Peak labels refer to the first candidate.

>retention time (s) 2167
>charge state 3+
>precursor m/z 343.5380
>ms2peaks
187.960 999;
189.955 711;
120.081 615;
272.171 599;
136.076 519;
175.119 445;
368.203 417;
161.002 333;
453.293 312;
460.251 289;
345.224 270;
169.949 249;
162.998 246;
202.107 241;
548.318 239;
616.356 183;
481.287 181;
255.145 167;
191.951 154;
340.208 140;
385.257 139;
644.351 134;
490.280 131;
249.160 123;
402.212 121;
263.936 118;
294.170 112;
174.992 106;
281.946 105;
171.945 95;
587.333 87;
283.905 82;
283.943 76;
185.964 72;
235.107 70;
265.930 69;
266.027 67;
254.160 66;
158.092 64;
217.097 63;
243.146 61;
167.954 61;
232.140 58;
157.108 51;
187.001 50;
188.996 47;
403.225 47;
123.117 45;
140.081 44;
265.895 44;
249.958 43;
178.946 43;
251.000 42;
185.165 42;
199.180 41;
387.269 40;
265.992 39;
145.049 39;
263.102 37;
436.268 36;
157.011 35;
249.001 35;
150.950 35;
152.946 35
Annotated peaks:
175.119: y1+
272.171: y2+
385.257: y3+
548.318: y4+
254.160: b2+
368.203: b4+
481.287: b5+
644.351: b6+
157.108: y1-H2O+
158.092: y1-NH3+
255.145: y2-NH3+
232.140: b5-H2O++
340.208: a4+
453.293: a5+
616.356: a6+
136.076: Y immonium
Potential peptides: {"RPGGIYIPR": "secure"}
Protein match: GMC family oxidoreductase (GCM10007049_23180, A0A918US04)
Protein's organism: Echinicola pacifica
Measured neutral mass: 1027.592 Da
Order not fixed by the main ion series: R1-P2

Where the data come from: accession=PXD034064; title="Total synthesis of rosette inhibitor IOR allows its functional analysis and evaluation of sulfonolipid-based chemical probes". Proteolysis was carried out with trypsin.